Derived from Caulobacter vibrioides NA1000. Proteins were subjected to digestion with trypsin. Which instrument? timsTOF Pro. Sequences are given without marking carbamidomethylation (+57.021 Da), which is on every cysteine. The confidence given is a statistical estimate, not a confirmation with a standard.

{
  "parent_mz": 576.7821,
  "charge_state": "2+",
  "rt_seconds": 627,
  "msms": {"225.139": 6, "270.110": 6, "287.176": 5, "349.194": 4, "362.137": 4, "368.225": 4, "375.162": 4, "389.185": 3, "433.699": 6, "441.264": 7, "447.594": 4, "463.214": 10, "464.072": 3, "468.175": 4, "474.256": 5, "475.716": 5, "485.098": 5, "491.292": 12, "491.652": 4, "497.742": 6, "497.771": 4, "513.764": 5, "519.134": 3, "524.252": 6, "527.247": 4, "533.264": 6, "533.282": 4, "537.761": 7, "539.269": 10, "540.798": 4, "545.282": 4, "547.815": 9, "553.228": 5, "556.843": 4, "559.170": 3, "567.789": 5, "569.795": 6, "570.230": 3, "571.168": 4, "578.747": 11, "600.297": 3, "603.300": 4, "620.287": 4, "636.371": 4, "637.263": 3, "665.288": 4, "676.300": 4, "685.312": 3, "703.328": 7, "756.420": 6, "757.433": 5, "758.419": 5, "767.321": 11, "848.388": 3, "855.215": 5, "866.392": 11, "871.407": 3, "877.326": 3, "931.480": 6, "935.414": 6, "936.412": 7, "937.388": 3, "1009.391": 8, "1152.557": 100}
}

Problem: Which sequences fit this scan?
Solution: GTKVM(ox)SEADAK - 0.99

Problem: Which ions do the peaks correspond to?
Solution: 1152.557 precursor; 866.392 y8; 767.321 y7; 539.269 y10-H2O^2; 703.328 y7-CH4SO; 433.699 y8^2; 497.742 y9^2; 935.414 b9; 533.264 y5; 287.176 b3; 368.225 b4-H2O; 375.162 y7-H2O^2; 620.287 y6; 533.282 b5; 848.388 y8-H2O

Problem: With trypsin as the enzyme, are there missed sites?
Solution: The number of missed sites is 1: after K3.

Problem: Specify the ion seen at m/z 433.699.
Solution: The peak at m/z 433.699 is y8^2: the last 8 residues (VMSEADAK), charge 2+.